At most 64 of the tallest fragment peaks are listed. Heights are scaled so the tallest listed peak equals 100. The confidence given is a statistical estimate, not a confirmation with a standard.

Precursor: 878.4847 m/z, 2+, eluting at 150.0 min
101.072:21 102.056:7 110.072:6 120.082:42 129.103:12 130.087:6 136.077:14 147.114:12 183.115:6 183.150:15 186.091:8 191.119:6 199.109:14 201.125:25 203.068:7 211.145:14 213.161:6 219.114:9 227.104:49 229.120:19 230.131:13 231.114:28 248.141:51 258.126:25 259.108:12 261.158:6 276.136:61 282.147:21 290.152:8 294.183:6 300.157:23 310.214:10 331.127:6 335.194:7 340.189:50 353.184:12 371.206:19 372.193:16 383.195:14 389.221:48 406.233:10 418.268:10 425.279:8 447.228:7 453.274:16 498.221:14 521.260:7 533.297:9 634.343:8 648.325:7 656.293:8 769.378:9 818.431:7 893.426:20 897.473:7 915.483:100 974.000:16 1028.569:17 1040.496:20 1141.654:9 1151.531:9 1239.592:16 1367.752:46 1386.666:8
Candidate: QFLPELLPGLDDSALK [99%]
Molecular formula: C81H130N18O25
Theoretical neutral mass: 1754.9455 Da
Precursor error: +5.3 ppm
Matched intensity: 70%
Cleavages seen: 10 of 15
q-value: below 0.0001
Protein: Nucleolar protein 58 (NOP58, Q59S06)
Location: 122-137
Protein's organism: Candida albicans
Peak labels: y1 147.114, y4 418.268, y5 533.297, y6 648.325, y8 818.431, y9 915.483, y10 1028.569, y11 1141.654, y13 1367.752, b2 276.136, b3 389.221, y1-H2O 129.103, y1-NH3 130.087, y9-H2O 897.473, b2-H2O 258.126, b2-NH3 259.108, b3-H2O 371.206, b3-NH3 372.193, a1 101.072, a2 248.141, int(LP-CO) 183.150, int(PE-CO) 199.109, int(LD-CO) 201.125, int(DS) 203.068, int(LP) 211.145, int(PE) 227.104, int(LD) 229.120, int(LPE) 340.189, int(PGLD) 383.195, int(LPEL) 453.274, int(PGLDD) 498.221, imm(E) 102.056, imm(F) 120.082

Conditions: The sample analysed here came from Candida albicans. The sample: material: isolated mitochondria; extract: FASP trypsin digest. The peptides come from proteins digested with trypsin. These are HCD spectra acquired on LTQ Orbitrap Elite.